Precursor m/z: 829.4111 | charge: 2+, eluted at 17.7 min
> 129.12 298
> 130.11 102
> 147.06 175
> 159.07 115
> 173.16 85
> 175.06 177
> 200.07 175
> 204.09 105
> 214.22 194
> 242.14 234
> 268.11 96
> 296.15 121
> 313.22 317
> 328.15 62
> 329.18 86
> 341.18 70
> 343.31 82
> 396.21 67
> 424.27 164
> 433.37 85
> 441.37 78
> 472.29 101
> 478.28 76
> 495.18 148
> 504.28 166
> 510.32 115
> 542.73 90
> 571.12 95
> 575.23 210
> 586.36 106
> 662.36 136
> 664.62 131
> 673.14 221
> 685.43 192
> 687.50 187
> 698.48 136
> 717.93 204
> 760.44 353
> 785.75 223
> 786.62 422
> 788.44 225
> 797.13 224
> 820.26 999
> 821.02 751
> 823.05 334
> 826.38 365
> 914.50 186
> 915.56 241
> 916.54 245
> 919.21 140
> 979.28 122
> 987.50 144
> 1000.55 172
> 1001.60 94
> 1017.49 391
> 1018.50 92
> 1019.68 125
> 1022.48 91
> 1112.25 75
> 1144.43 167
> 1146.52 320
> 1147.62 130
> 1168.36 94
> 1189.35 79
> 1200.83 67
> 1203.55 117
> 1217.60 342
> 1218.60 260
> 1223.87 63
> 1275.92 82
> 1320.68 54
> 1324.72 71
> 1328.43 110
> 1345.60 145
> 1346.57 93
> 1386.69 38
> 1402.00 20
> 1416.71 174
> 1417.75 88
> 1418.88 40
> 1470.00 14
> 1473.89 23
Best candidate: QLAQAEQEGQASLER
Match confidence: high
Modified residues: none
Monoisotopic mass: 1656.8067 Da
Protein match: Centrosome-associated protein CEP250 (Cep250, Q60952)
Residues: 833-847
Taxon: Mus musculus
Measured neutral mass: 1656.808 Da
Residues the ladder does not order: Q1-L2, Q7-E8, G9-Q10, S12-E14
Annotation:
  175.06 y1
  214.22 a2
  242.14 b2
  296.15 b3-NH3
  313.22 b3
  424.27 b4-NH3
  441.37 b4
  495.18 b5-NH3
  504.28 y4
  575.23 y5
  685.43 y6-H2O
  760.44 y7
  820.26 precursor-H2O++
  1017.49 y9
  1018.50 y9 iso1
  1146.52 y10
  1147.62 y10 iso1
  1217.60 y11
  1218.60 y11 iso1
  1345.60 y12
  1346.57 y12 iso1
  1416.71 y13
  1417.75 y13 iso1

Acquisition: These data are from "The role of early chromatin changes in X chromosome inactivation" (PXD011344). The material is from Mus musculus. The peptides come from proteins digested with trypsin. Peptides were fragmented with HCD and the spectra were recorded on Orbitrap Fusion. Expect fragment mass errors of up to 0.5 m/z.